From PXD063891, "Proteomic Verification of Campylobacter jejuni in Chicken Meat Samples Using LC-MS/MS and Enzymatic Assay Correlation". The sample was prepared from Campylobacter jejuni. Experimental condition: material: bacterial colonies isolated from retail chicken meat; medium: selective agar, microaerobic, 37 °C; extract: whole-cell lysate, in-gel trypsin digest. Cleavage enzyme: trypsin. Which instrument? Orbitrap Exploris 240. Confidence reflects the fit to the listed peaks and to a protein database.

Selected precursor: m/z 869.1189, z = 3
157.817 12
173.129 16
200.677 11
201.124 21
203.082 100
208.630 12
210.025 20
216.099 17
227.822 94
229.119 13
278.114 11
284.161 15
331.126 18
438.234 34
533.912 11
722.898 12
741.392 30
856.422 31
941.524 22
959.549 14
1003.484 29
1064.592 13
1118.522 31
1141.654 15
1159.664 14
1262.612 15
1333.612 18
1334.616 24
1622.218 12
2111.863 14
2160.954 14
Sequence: TSIDLKTSLLSLSQDFDGFVYGAK
Assignment confidence: strong, 90%
Competing matches: none in contention
PTMs: none
Theoretical neutral mass: 2604.3323 Da
Precursor mass error: +1.0 ppm
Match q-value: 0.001
Source protein: Porin family protein (LZC39_16235, A0AAW5EE74)
Protein positions: 52-75
Taxon: Campylobacter jejuni
Precursor neutral mass: 2604.335 Da
Order taken from the database: T1-L9, L10-S11, S13-Q14, G18-V20, Y21-K24
Ions assigned:
201.124	y2-NH3
284.161	b3-H2O
331.126	int. SQD
438.234	y4
741.392	y7
856.422	y8
941.524	b9-H2O
959.549	b9
1003.484	y9
1118.522	y10
1141.654	b11-H2O
1159.664	b11
1333.612	y12
1334.616	y12 13C